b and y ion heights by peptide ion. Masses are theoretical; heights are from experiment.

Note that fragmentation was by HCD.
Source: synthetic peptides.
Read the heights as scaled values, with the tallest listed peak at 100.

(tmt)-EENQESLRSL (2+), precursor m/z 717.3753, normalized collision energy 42
132.102  18 <y1>
219.134  29 <y2>
359.213  100 <b1>
375.235  32 <y3>
488.255  71 <b2>
488.319  14 <y4>
575.351  69 <y5>
602.298  79 <b3>
608.312  38 <b8^2>
651.828  20 <b9^2>
704.394  15 <y6>
730.357  85 <b4>
832.452  17 <y7>
859.399  83 <b5>
946.432  75 <b6>
1059.516  19 <b7>
1075.538  36 <y9>

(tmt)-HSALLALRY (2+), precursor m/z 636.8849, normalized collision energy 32
182.081  12 <y1>
319.695  14 <b4^2>
338.182  5 <y2>
367.229  40 <b1>
376.237  27 <b5^2>
411.755  27 <b6^2>
451.266  5 <y3>
454.261  15 <b2>
468.297  43 <b7^2>
522.303  11 <y4>
525.298  17 <b3>
546.348  64 <b8^2>
635.388  10 <y5>
638.382  50 <b4>
748.472  15 <y6>
751.466  42 <b5>
819.509  21 <y7>
822.503  58 <b6>
906.541  100 <y8>
935.588  20 <b7>

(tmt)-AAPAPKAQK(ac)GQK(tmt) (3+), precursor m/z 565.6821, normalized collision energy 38
301.207  5 <b1>
366.234  9 <y4^2>
372.244  9 <b2>
376.276  40 <y1>
383.245  8 <b6^2>
465.782  5 <y6^2>
504.334  16 <y2>
540.334  38 <b4>
561.356  100 <y3>
578.356  12 <y8^2>
613.875  5 <y9^2>
731.461  27 <y4>
765.482  7 <b6>
836.519  5 <b7>
859.520  8 <y5>
930.557  8 <y6>
964.578  5 <b8>
1226.742  4 <y9>